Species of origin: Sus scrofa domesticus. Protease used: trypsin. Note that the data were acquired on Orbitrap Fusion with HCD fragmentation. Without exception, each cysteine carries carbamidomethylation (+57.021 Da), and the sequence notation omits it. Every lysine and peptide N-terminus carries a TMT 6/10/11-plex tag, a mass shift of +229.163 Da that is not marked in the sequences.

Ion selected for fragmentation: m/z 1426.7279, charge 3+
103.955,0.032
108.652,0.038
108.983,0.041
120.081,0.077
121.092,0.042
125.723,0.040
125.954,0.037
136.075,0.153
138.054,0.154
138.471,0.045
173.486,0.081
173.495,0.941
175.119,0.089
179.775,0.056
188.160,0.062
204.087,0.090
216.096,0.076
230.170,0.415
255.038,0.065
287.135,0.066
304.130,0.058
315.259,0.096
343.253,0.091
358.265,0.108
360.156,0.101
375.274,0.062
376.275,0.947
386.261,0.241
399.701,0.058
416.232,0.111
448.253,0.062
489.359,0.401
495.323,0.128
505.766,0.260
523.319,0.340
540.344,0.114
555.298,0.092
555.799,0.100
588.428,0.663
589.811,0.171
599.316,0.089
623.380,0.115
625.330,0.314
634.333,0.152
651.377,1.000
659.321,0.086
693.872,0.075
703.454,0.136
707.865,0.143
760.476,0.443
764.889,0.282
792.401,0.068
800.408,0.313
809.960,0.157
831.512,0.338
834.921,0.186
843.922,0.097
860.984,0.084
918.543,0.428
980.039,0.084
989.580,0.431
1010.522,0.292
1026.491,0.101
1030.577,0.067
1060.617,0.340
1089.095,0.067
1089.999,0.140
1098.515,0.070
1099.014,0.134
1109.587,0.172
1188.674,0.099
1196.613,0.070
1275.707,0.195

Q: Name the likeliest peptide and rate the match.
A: GVHQPFDVSAFNASYSDSGLFGIYTISQAASAGDVIK (99%)

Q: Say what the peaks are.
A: 120.08 is imm(F); 136.08 is imm(Y); 216.10 is int SQ; 230.17 is tag ion; 287.14 is int SQA; 358.27 is a2+; 360.16 is int PFD; 376.28 is y1+; 386.26 is b2+; 448.25 is b6++; 489.36 is y2+; 495.32 is a3+; 505.77 is b7++; 523.32 is b3+; 555.30 is b8++; 555.80 is b8++ isotope; 588.43 is y3+; 589.81 is b9-H2O++; 623.38 is a4+; 625.33 is b10-H2O++; 634.33 is b10++; 651.38 is b4+; 703.45 is y4+; 707.87 is b11++; 760.48 is y5+; 764.89 is b12++; 800.41 is b13++; 831.51 is y6+; 834.92 is b14-H2O++; 843.92 is b14++; 918.54 is y7+; 989.58 is y8+; 1010.52 is b7+; 1026.49 is b17++; 1060.62 is y9+; 1090.00 is b19-NH3++; 1098.52 is b19++; 1099.01 is b19++ isotope; 1109.59 is b8+; 1188.67 is y10+; 1196.61 is b9+; 1275.71 is y11+